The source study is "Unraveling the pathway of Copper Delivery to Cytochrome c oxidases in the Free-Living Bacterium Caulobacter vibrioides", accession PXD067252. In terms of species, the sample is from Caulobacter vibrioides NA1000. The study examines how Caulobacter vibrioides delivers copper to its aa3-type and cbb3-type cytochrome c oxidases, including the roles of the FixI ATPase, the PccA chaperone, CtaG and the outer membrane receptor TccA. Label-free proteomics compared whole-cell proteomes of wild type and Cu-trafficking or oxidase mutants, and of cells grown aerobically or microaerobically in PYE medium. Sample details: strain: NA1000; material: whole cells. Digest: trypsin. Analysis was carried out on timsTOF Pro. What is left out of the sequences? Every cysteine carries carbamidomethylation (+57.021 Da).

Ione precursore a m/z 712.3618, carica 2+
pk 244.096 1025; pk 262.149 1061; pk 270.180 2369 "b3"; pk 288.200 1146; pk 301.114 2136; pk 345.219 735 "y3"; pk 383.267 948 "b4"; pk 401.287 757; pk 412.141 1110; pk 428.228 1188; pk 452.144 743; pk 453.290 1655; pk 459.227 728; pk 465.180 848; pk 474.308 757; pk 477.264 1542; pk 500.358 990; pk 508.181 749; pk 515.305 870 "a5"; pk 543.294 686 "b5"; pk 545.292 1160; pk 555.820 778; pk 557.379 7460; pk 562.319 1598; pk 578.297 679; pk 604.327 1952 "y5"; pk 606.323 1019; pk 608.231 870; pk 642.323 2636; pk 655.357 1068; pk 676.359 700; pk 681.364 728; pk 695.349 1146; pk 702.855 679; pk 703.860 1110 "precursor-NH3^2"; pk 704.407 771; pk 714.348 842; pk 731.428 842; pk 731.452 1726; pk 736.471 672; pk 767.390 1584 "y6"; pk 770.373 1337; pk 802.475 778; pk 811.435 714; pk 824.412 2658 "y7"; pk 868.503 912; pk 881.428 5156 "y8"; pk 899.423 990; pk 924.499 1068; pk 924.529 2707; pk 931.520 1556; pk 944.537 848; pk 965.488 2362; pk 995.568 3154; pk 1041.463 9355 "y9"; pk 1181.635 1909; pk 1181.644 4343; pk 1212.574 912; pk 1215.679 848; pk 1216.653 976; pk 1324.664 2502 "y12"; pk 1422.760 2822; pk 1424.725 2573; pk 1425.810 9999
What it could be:
1. VLGICGGYQMLGR [50%]
2. VLGLCGGYQMLGR [50%]
Precursor neutral mass: 1422.709 Da